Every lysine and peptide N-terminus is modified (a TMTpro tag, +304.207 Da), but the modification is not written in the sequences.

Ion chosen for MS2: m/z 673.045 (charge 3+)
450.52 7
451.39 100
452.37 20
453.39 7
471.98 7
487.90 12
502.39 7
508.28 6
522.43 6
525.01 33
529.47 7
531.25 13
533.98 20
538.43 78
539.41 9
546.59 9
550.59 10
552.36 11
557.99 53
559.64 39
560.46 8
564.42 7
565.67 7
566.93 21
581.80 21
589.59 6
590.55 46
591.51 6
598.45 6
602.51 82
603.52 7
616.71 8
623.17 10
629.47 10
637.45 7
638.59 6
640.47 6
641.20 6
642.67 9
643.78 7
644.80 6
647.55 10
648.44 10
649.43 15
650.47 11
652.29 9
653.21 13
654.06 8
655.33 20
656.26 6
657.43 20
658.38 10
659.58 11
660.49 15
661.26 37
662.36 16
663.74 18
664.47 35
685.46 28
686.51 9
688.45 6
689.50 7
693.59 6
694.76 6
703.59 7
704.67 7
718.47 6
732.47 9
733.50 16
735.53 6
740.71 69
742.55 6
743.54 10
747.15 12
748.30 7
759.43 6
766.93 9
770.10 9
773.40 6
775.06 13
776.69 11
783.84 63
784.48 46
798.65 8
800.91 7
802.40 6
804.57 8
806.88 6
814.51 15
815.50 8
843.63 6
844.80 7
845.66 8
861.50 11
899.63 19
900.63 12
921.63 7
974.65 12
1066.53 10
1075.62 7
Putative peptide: AAVWEITGAEFSK (prob. 90%)
Elemental formula: C81[13C]14H147N17[15N]4O26
Explained intensity: 40%
Peak annotations:
- 451.39: y1
- 452.37: y1 isotope
- 487.90: b6++
- 522.43: y7++
- 538.43: y2
- 539.41: y2 isotope
- 546.59: b3
- 557.99: b8-H2O++
- 566.93: b8++
- 602.51: b9++
- 685.46: y3
- 686.51: y3 isotope
- 732.47: b4
- 740.71: b11++
- 783.84: b12++
- 814.51: y4
- 815.50: y4 isotope
- 861.50: b5
- 974.65: b6
- 1075.62: b7

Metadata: The sample was prepared from Homo sapiens. Trypsin digestion with RapiGest, TMTpro 16plex labelling, C18 SPE, Accucore150 column 180 min gradient, Orbitrap Fusion Lumos, MS3 TMT with real-time search. Conditions of this sample: strain: HEK293T; material: cultured cells; extract: AHA-labelled newly synthesized proteins, streptavidin enrichment. Cleavage enzyme: trypsin. Spectra were recorded on Orbitrap Fusion Lumos using CID fragmentation. Fragment masses are of low resolution, good to about 0.5 m/z.